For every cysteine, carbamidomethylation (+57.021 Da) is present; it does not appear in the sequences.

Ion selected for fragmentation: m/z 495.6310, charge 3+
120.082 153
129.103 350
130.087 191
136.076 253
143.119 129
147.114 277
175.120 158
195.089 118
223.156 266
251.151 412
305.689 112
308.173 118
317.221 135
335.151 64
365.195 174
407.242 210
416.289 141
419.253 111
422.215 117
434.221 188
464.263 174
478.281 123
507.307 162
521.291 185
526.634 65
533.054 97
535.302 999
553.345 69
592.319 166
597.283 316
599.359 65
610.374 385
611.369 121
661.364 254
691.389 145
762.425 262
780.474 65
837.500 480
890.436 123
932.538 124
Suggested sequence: HLGVAGLGGLGHVAVK (0.99)
PTMs: none; Molecular formula: C67H113N21O17; Monoisotopic mass: 1483.8623 Da; Error: +5.9 ppm; Intensity explained: 66%; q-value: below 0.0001; From protein: Probable cinnamyl alcohol dehydrogenase 9 (CAD9, P42734); Residues: 186-201; Neutral mass: 1483.871 Da
Ion assignments: b6 at 535.302, y9 at 837.500, b2 at 251.151, y6 at 610.374, y1-H2O at 129.103, y1 at 147.114, a2 at 223.156, b9 at 762.425, b4 at 407.242, y1-NH3 at 130.087, internal-GLGH at 365.195, a6 at 507.307, y4 at 416.289, y3 at 317.221, b11 at 932.538, b5 at 478.281, b3 at 308.173, internal-GH at 195.089, y6²⁺ at 305.689, y9²⁺ at 419.253, y5 at 553.345, y8 at 780.474

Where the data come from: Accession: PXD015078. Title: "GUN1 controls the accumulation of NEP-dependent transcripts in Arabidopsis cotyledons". Sample source (organism): Arabidopsis thaliana. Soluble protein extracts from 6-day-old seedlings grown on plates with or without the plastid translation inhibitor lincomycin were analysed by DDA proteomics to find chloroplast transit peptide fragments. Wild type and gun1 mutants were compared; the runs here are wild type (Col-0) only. Sample conditions: strain: Col-0; genotype: wild type; material: seedlings (cotyledons); treatment: lincomycin; time: 6 days after sowing; extract: soluble protein fraction. Digest: trypsin. Instrument used: Q Exactive.